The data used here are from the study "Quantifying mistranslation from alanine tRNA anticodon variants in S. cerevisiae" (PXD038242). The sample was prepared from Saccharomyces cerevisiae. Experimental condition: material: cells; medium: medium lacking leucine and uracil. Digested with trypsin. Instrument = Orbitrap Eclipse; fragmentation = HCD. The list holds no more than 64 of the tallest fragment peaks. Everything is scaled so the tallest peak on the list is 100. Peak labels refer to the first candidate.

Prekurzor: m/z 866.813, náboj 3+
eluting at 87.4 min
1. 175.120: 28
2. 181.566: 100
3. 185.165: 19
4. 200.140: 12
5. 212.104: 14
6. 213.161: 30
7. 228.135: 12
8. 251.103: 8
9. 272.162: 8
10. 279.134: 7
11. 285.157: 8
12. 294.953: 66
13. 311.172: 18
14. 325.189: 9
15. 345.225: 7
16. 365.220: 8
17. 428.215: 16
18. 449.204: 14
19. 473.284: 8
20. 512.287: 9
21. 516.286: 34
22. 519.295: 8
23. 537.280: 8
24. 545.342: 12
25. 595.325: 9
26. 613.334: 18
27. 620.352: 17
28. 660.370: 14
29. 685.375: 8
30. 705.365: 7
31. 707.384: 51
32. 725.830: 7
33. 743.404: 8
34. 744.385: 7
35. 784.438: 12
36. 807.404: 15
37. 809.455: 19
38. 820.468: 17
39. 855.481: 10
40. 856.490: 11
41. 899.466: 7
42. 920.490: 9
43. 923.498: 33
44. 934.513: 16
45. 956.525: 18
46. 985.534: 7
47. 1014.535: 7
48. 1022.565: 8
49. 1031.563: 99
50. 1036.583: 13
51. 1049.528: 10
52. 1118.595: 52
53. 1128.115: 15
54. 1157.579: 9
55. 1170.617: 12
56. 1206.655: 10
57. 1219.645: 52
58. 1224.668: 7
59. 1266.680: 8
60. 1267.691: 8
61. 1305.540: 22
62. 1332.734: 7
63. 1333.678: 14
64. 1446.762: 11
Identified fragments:
- y8, 1031.56
- y10, 1219.65
- y9, 1118.60
- y5, 707.38
- y8²⁺, 516.29
- b2, 213.16
- y1, 175.12
- a2, 185.17
- PPK[Acetyl]FT internal, 613.33
- b8, 956.53
- PVN internal, 311.17
- y4, 620.35
- y6, 820.47
- y7, 934.51
- y19²⁺, 1128.12
- PN internal, 212.10
- NI-CO internal, 200.14
- b14²⁺, 784.44
- NI internal, 228.14
- y12, 1446.76
- b7 M+1, 856.49
- b7, 855.48
- PNL internal, 325.19
- PPK[Acetyl]F internal, 512.29
- y3, 473.28
- PPK[Acetyl] internal, 365.22
- y11, 1332.73
- y8-NH3, 1014.54
- y2, 345.23
Rank 1: VIMPPK[Acetyl]FTPVNITSPNLSFQK[Acetyl]R 85%
Mods: acetylation on K6 and acetylation on K21
Molecular formula: C120H192N30O32S
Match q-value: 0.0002